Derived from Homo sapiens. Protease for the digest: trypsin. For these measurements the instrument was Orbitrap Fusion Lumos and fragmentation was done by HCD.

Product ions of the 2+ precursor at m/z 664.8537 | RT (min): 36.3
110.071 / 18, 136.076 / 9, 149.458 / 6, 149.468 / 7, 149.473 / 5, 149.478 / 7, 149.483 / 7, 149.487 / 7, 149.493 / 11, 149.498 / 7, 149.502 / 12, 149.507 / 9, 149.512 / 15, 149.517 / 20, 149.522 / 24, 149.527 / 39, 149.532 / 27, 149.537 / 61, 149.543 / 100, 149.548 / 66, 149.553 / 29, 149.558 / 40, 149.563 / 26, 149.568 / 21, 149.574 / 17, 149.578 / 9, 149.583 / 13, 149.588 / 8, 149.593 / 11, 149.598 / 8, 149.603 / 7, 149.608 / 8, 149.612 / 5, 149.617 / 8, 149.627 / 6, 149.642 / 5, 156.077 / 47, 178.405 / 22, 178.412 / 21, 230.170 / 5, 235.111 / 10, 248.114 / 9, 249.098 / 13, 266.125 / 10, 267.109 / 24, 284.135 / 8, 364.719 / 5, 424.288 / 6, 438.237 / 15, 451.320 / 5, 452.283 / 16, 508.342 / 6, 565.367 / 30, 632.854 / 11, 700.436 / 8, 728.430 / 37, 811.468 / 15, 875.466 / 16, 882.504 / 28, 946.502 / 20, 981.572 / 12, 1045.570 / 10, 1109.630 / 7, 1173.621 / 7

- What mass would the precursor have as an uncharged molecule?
  Neutral mass: 1327.693 Da; formula: (m/z − 1.00728) × 2.

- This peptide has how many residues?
  Residues: 8.

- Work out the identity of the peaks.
  110.071 is imm H | 136.076 is imm Y | 156.077 is y1 | 266.125 is y2-H2O | 267.109 is y2-NH3 | 284.135 is y2 | 424.288 is a1 | 452.283 is b1 | 565.367 is b2 | 632.854 is precursor-CH4SO^2 | 700.436 is a3 | 728.430 is b3 | 811.468 is b4-CH4SO | 875.466 is b4 | 882.504 is b5-CH4SO | 946.502 is b5 | 981.572 is b6-CH4SO | 1045.570 is b6 | 1109.630 is b7-CH4SO | 1173.621 is b7

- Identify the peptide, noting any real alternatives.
  (tmtpro)-FIYM(ox)AVQH
Conf.: 99%

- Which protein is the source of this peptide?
  Tyrosine-protein phosphatase non-receptor type 11 (PTPN11, Q06124), residues 513 to 520.